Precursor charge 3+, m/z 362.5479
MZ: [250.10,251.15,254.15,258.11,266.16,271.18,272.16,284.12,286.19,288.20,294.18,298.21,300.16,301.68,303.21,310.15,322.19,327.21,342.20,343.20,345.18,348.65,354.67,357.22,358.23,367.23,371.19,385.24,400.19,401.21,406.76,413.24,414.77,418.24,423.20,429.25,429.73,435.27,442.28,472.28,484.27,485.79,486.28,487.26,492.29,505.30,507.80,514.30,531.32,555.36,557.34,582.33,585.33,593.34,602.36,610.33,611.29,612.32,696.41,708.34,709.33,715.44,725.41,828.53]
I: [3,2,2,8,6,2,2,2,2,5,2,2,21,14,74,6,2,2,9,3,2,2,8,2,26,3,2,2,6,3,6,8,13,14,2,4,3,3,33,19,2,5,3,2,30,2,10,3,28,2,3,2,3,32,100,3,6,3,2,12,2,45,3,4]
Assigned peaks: 303.21 (y2 +KR); 418.24 (y3 +D); 531.32 (y4 +L); 266.16 (y4^2); 602.36 (y5 +A); 301.68 (y5^2); 715.44 (y6 +I); 358.23 (y6^2); 828.53 (y7 +L); 414.77 (y7^2); 472.28 (y8^2 +D); 507.80 (y9^2 +A); 258.11 (b3 +AAD); 371.19 (b4 +L); 484.27 (b5 +I); 286.19 (y2-NH3); 514.30 (y4-NH3); 585.33 (y5-NH3); 343.20 (a4); 298.21 (internal LIA); 300.16 (internal ADL); 342.20 (internal DLI); 413.24 (internal ADLI)
Best candidate: AADLIALDKR (99%)
Modified residues: none
Explained intensity: 65%
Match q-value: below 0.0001
Neutral mass: 1084.622 Da
Stretches of unproven order: K9-R10

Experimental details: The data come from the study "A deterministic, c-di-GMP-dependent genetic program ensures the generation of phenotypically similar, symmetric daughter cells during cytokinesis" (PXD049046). In terms of species, the sample is from Myxococcus xanthus. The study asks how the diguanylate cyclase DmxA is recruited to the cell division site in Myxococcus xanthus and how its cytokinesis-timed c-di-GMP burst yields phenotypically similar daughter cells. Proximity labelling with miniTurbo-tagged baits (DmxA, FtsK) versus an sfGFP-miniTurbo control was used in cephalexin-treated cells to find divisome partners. Experimental condition: material: cells; treatment: biotin 100 µM and cephalexin 35 µg/ml; time: 4 h; medium: 1% CTT liquid medium; extract: streptavidin enrichment of biotinylated proteins, on-bead tryptic digest. The protease used was trypsin. Instrument: Orbitrap Exploris 480 (fragmentation by HCD).